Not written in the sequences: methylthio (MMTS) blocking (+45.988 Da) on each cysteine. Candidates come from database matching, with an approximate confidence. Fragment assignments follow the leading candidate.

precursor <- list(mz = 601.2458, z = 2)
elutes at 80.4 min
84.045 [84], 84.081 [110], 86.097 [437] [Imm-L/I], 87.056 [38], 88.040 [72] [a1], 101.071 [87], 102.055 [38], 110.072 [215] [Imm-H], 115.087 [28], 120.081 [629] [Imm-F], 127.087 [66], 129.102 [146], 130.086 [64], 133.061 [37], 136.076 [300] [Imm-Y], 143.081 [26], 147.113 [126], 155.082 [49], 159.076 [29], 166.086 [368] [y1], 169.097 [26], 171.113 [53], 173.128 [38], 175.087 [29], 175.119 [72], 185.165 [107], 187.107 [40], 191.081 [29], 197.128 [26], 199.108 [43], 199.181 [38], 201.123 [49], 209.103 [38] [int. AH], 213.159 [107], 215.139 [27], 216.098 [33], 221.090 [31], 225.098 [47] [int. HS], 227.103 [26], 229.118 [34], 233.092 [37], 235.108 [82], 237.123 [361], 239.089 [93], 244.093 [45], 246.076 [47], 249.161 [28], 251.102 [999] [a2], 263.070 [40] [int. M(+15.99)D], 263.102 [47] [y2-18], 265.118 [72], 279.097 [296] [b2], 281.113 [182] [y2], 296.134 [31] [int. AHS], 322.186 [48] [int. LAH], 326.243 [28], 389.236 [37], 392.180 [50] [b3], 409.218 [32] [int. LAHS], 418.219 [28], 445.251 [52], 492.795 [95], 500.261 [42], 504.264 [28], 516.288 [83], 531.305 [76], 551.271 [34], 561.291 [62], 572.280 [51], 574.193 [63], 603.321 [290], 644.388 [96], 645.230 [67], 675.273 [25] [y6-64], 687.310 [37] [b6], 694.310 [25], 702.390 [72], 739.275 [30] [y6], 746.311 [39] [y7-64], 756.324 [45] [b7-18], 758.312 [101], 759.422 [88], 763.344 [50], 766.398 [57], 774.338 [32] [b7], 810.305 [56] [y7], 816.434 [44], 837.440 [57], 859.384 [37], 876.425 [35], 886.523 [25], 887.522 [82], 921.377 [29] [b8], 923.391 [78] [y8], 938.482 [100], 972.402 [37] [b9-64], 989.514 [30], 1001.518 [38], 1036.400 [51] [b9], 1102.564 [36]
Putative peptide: DYLAHSSM(+15.99)DF, probability 99%
Monoisotopic mass: 1200.4757 Da; Intensity explained: 49%; Backbone bonds with an ion: 7 of 9; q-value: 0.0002; Protein: Probable ATP-dependent RNA helicase DDX41 (DDX41, Q9UJV9); Residues: 613-622; Species: Homo sapiens; Observed mass: 1200.477 Da

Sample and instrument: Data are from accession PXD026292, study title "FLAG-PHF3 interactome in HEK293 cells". This sample is of Homo sapiens origin. The study identifies PHF3 as a reader of the phosphorylated RNA polymerase II C-terminal domain and a regulator of transcription and mRNA stability. This dataset maps the PHF3 interactome: FLAG-tagged PHF3 was transiently expressed in HEK293T cells and immunoprecipitated with anti-FLAG beads, with empty-vector immunoprecipitations as controls, across several independent experiments. The sample: strain: HEK293T; material: cells (anti-FLAG immunoprecipitate); time: 48 h after transfection. Protease for the digest: trypsin. Acquisition: HCD on Q Exactive.